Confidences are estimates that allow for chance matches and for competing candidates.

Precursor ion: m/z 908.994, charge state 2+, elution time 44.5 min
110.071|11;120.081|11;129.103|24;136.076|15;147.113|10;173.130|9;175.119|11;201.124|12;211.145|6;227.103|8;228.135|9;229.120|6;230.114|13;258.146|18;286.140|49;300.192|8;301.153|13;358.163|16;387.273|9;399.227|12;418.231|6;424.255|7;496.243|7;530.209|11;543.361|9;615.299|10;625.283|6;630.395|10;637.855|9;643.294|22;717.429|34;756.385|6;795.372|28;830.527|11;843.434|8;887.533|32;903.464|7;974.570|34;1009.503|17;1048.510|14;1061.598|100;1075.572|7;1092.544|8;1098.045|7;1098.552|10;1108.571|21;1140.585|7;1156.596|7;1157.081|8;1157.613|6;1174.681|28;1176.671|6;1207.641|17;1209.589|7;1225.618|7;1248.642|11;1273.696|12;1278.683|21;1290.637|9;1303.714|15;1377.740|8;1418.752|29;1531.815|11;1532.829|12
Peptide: DGIIDEISSGISSGVIVR (prob. 0.50); DGIIDEISSGISSGVLVR (prob. 0.50)
Marked peaks, assuming the first: 175.119 (y(1)), 387.273 (y(3)), 543.361 (y(5)), 630.395 (y(6)), 717.429 (y(7)), 887.533 (y(9)), 974.570 (y(10)), 1061.598 (y(11)), 1174.681 (y(12)), 1303.714 (y(13)), 1418.752 (y(14)), 286.140 (b(3)), 399.227 (b(4)), 643.294 (b(6)), 756.385 (b(7)), 496.243 (b(5)-H2O), 625.283 (b(6)-H2O), 258.146 (a(3)), 615.299 (a(6)), 173.130 (IS-CO internal), 201.124 (IS internal), 229.120 (ID internal), 358.163 (IDE internal)

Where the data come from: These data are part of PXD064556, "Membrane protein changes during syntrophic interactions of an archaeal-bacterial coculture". The study covers Nitratidesulfovibrio vulgaris str. Hildenborough and Methanococcus maripaludis S2. Sample details: treatment: monoculture; material: whole cells; medium: CCMA medium, anaerobic, 37 °C; time: stationary phase. enzyme=trypsin. The spectra come from Orbitrap Exploris 480, and fragmentation was by HCD.